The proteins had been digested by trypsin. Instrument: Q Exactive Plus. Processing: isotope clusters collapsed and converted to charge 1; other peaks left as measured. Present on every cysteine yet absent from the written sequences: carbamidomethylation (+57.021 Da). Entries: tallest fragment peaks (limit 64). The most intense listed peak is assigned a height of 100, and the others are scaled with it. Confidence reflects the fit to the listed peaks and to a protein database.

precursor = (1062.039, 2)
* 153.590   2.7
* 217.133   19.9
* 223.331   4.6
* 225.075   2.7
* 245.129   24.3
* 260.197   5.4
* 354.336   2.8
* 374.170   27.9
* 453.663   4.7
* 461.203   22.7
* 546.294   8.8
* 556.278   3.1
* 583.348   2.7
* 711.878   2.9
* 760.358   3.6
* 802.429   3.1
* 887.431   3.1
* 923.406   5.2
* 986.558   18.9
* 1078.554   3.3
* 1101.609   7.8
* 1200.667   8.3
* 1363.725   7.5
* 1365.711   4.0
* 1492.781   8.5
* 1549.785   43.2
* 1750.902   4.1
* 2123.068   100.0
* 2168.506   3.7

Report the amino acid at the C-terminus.
That is lysine (K).

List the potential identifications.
{"PFESLGEYVDALERAGELK": "99%"}

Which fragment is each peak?
217.133  a2
245.129  b2
260.197  y2
374.170  b3
461.203  b4
556.278  b5-H2O
760.358  b7
802.429  y7
923.406  b8
986.558  y9
1101.609  y10
1200.667  y11
1363.725  y12
1492.781  y13
1549.785  y14
2123.068  prec